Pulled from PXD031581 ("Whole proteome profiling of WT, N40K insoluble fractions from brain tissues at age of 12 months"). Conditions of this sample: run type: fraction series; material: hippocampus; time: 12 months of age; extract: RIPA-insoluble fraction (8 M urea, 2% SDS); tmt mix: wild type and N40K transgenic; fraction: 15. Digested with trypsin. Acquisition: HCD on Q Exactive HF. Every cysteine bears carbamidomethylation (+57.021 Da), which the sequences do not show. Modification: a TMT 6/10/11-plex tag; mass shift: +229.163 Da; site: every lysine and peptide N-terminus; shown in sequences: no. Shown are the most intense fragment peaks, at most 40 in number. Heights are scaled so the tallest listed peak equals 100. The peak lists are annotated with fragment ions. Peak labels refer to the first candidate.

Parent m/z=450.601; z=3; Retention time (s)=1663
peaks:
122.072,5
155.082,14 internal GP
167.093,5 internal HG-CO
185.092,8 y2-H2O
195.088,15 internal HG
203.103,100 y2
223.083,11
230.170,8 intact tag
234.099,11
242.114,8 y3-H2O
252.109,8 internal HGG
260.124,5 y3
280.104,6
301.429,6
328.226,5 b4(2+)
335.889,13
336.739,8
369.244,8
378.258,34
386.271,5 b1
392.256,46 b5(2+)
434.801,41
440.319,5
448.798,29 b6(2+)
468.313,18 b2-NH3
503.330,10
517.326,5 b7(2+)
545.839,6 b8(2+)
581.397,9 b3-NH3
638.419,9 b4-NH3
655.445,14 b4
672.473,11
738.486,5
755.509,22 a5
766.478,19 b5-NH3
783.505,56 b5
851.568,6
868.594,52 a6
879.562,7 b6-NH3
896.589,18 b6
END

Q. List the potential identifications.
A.
#1 RVLGQLHGGPS 99%

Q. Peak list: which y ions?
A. y2 and y3.